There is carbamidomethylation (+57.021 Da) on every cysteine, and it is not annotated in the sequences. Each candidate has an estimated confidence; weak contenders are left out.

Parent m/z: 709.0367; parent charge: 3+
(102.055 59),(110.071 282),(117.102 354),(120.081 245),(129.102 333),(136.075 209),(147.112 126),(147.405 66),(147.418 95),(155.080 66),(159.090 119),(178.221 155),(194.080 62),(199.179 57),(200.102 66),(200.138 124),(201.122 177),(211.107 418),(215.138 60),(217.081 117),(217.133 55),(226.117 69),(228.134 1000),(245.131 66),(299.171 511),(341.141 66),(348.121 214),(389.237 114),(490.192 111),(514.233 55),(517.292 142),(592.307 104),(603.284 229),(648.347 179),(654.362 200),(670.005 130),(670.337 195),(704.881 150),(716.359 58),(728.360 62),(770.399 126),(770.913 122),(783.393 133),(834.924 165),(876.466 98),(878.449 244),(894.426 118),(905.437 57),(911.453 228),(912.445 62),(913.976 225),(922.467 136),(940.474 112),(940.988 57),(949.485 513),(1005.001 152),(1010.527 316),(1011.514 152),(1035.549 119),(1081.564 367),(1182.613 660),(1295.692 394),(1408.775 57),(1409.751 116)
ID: VQAASEMLLTAVQEHGAKLE, probability 0.99
Modifications: none | Formula: C91H153N25O31S | Precursor mass error: -0.1 ppm | Explained intensity: 69% | Bonds covered: 15 of 19 | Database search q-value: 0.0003 | Cleavage: one end was not made by the enzyme
Ion assignments: Imm-E at 102.055; Imm-H at 110.071; QA internal at 200.102; a2 at 200.138; b2-NH3 at 211.107; LT internal at 215.138; SE internal at 217.081; ML-CO internal at 217.133; b2 at 228.134; ML internal at 245.131; b3 at 299.171; SEM internal at 348.121; y3 at 389.237; y5 at 517.292; y12^2 at 648.347; y6 at 654.362; y13^2 at 704.881; y14^2 at 770.399; y14^2 13C at 770.913; y7 at 783.393; y15^2 at 834.924; y16^2 at 878.449; y8-NH3 at 894.426; y17-NH3^2 at 905.437; y8 at 911.453; y8 13C at 912.445; y17^2 at 913.976; y18-H2O^2 at 940.474; y18-NH3^2 at 940.988; y18^2 at 949.485; y19-NH3^2 at 1005.001; y9 at 1010.527; y9 13C at 1011.514; y10 at 1081.564; y11 at 1182.613; y12 at 1295.692; y13 at 1408.775

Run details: Conditions of this sample: run type: standard; material: synthetic tryptic peptide pool. Measured on Orbitrap Fusion ETD (HCD). The sample consists of synthetic peptides.